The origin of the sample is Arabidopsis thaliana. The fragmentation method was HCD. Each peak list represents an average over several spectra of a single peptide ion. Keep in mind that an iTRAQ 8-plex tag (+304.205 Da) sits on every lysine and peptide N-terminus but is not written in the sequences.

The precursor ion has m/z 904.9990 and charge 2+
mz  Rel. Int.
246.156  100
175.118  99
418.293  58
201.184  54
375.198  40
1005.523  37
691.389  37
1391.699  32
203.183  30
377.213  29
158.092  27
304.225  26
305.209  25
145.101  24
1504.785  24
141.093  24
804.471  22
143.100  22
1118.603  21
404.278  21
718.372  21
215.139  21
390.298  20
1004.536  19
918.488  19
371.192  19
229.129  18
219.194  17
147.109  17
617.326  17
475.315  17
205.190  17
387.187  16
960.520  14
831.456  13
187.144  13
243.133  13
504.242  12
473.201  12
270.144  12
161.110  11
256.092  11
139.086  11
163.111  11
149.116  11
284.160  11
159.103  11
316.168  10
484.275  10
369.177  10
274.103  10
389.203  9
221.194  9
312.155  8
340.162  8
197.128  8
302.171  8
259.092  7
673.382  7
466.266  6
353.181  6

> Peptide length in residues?
A total of 14 residues.

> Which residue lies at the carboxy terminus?
Arginine (R).

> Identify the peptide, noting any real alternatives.
#1 IGSEISSLTLEEAR (almost certain, 99%)

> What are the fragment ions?
y1-NH3 (158.092); y1 (175.118); internal LT-CO (187.144); internal LT-H2O (197.128); internal LT (215.139); y2-NH3 (229.129); internal EI (243.133); y2 (246.156); internal GSE-H2O (256.092); internal EE (259.092); internal GSE (274.103); internal SLT-H2O (284.160); internal SLT (302.171); whole tag (305.209); y3 (375.198); internal GSEI (387.187); internal SSLT (389.203); a1 (390.298); b1 (418.293); b2 (475.315); y4 (504.242); y5 (617.326); b4-H2O (673.382); b4 (691.389); y6 (718.372); b5 (804.471); y7 (831.456); y8 (918.488); b7-H2O (960.520); y9 (1005.523); y10 (1118.603); y13 (1391.699)

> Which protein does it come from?
Large ribosomal subunit protein bL12cz (RPL12A, P36210), residues 69 to 82 (other genes whose proteins hold it: 1).

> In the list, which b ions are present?
b1, b2, b4 and b5.

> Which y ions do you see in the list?
y1, y2, y3, y4, y5, y6, y7, y8, y9, y10 and y13.